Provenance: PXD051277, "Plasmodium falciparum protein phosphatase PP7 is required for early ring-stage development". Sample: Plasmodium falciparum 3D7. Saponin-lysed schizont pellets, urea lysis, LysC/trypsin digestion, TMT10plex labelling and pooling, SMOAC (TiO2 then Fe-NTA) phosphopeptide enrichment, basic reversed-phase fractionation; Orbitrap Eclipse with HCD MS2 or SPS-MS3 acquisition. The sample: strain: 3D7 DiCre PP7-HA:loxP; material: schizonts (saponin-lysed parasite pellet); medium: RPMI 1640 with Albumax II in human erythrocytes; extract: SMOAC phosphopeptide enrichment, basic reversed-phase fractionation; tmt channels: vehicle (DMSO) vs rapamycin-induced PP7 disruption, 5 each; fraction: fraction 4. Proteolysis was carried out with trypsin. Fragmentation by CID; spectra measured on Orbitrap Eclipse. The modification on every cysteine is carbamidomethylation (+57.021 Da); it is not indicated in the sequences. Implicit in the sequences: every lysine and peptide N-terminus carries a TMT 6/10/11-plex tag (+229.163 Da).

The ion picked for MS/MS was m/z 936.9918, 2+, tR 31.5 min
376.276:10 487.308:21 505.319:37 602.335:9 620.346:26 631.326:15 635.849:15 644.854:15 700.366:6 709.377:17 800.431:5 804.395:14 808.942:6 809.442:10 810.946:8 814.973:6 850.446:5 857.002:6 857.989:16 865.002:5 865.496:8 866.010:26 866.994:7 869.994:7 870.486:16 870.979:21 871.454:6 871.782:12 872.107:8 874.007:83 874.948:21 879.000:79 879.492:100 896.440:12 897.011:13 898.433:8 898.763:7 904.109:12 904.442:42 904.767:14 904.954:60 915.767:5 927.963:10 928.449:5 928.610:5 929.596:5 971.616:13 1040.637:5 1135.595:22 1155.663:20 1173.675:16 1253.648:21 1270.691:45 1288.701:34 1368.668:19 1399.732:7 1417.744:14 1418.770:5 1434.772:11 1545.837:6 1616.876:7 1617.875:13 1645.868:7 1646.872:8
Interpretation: NNKRS(+79.97)DDEK [99%]
Molecular formula: C66[13C]12H133N19[15N]3O28P
Intensity explained: 24%
Cleavages seen: 4 of 8
Neutral mass: 1871.969 Da
Labelled peaks:
- b7-H3PO4, 1270.691
- y2, 505.319
- y3, 620.346
- b6, 1253.648
- y2-H2O, 487.308
- b6-H3PO4, 1155.663
- b7, 1368.668
- b7-H3PO4^2, 635.849
- y5-H3PO4, 804.395
- b4, 971.616
- y1, 376.276
- y3-H2O, 602.335
- b8-H3PO4, 1399.732
- b8-H3PO4^2, 700.366
- b5-H3PO4, 1040.637